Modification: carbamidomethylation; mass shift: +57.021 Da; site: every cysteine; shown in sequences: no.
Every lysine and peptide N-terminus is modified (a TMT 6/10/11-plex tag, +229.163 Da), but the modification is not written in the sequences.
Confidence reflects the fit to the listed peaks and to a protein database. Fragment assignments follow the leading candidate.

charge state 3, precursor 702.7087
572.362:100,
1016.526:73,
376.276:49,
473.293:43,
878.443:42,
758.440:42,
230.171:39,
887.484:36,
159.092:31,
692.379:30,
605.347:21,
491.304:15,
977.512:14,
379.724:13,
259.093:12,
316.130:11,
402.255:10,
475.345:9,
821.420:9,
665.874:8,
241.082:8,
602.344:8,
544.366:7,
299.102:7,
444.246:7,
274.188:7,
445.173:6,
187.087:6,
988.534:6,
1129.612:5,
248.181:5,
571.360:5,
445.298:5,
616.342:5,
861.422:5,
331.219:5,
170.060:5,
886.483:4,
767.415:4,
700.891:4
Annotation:
imm(W)	159.092
intact tag	230.171
internal-EE-H2O	241.082
internal-EE	259.093
internal-WE	316.130
b1	331.219
y1	376.276
b2	402.255
internal-WEE	445.173
a3	445.298
b3	473.293
y2	491.304
a4	544.366
b4	572.362
y3	605.347
y4	692.379
b5	758.440
y5	821.420
y6-NH3	861.422
y6	878.443
b6	887.484
y7	977.512
a7	988.534
b7	1016.526
b8	1129.612
Rank 1: TAAVWEEIVGESNDK
Estimated probability: 99%
Modifications: only the fixed ones
Monoisotopic mass: 2105.1046 Da
Mass error: -0.2 ppm
Intensity explained: 87%
Neutral mass: 2105.104 Da

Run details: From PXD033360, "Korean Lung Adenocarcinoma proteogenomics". The sample comes from Homo sapiens. Recorded for this sample: material: lung tissue; clinical group: never-smoker lung adenocarcinoma without EGFR or ALK alteration; extract: tryptic peptides, high-pH reversed-phase fraction, global proteome; fraction: 8. Proteolysis: trypsin. Run on Q Exactive, fragmented with HCD.